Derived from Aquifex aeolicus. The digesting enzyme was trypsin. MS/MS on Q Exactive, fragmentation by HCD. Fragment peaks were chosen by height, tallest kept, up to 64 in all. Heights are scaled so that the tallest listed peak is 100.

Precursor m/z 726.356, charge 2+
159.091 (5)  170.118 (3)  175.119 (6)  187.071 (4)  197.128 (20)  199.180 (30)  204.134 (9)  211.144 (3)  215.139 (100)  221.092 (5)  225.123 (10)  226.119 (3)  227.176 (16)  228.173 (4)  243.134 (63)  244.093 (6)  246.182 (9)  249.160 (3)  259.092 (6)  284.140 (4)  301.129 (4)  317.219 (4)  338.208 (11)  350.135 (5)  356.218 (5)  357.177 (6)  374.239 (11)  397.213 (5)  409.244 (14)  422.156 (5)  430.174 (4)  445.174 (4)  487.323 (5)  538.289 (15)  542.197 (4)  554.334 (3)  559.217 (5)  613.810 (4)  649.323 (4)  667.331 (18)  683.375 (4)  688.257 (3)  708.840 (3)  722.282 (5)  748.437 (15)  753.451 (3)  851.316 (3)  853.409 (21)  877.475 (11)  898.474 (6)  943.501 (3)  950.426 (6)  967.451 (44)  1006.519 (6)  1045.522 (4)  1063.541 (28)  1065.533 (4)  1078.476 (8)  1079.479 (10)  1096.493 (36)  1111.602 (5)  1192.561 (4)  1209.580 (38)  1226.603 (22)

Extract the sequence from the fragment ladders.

The precursor m/z of 726.356 at charge 2+ translates to a neutral mass of 1450.697 Da.

y ions read from the C-terminal end; the starting point is water plus a proton (19.018):
y2 246.182: +227.164 = maybe K + V; order not shown
y3 409.244: +163.062 = Y
y4 538.289: +129.045 = E
y5 667.331: +129.042 = E
y6 853.409: +186.078 = W
y7 967.451: +114.042 = N
y8 1096.493: +129.042 = E
y9 1209.580: +113.087 = L/I
Between the last y ion and the whole peptide (MH+): 242.12 = maybe E + L/I, or K + N; order not shown

b series, read from the N-terminus, starting from a proton (1.007):
b2 243.134: +242.127 = maybe E + L/I, or K + N; order not shown
b3 356.218: +113.084 = L/I

Sequence with mass gaps: {242.127}LENWEEY{227.164}. L stands for leucine or isoleucine, which have the same mass.

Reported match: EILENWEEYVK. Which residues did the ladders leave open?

242.127: EI, 242.127 by calculation
227.164: VK, 227.163 by calculation
Whole peptide: calculated 1450.698 Da, measured 1450.697.

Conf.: very strong, 99%
Matched peaks: 159.091 imm. W | 215.139 a2+ | 225.123 b2-H2O+ | 243.134 b2+ | 244.093 int EN | 246.182 y2+ | 259.092 int EE | 301.129 int NW | 338.208 b3-H2O+ | 356.218 b3+ | 357.177 int LEN | 409.244 y3+ | 422.156 int EEY | 430.174 int ENW | 445.174 int WEE | 538.289 y4+ | 559.217 int ENWE | 649.323 y5-H2O+ | 667.331 y5+ | 853.409 y6+ | 950.426 y7-NH3+ | 967.451 y7+ | 1078.476 y8-H2O+ | 1079.479 y8-H2O+ isotope | 1096.493 y8+ | 1192.561 y9-NH3+ | 1209.580 y9+
Likely interfering peptide: LLYGEEGGFLGLGK [z=2] - 204.134 y2+ | 227.176 b2+ | 317.219 y3+ | 374.239 y4+ | 487.323 y5+ | 748.437 y8+ | 877.475 y9+ | 1006.519 y10+ | 1063.541 y11+ | 1226.603 y12+